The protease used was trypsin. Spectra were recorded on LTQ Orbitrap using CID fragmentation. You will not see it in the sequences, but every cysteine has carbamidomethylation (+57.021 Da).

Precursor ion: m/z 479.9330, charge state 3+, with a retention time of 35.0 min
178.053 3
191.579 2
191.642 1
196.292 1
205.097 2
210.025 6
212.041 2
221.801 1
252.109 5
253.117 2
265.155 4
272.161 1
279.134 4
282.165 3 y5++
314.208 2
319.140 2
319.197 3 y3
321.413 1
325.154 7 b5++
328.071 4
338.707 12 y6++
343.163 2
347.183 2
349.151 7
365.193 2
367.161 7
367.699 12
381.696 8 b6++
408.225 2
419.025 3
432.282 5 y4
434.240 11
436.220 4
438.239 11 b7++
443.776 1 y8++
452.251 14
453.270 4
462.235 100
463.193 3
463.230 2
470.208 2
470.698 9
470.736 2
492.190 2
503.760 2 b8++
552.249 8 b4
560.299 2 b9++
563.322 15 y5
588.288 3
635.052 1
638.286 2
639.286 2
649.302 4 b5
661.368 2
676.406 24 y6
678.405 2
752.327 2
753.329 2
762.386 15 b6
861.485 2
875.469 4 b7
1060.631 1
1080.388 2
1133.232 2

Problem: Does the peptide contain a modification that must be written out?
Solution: No, none to report.

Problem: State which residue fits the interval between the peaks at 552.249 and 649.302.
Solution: It works out to 97.053, which fits proline (P) (residue mass 97.053).

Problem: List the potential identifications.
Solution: KYEMPIIMLTAK, 99%

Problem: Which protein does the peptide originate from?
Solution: Transcriptional regulatory protein WalR (walR, Q9RDT5), residues 71 to 82 (not unique: other genes encoding it, 3).

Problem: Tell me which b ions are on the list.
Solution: b4, b5, b6, b7, b8 and b9.

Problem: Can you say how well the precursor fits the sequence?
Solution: Calc. m/z 479.9330, error 0.0 ppm.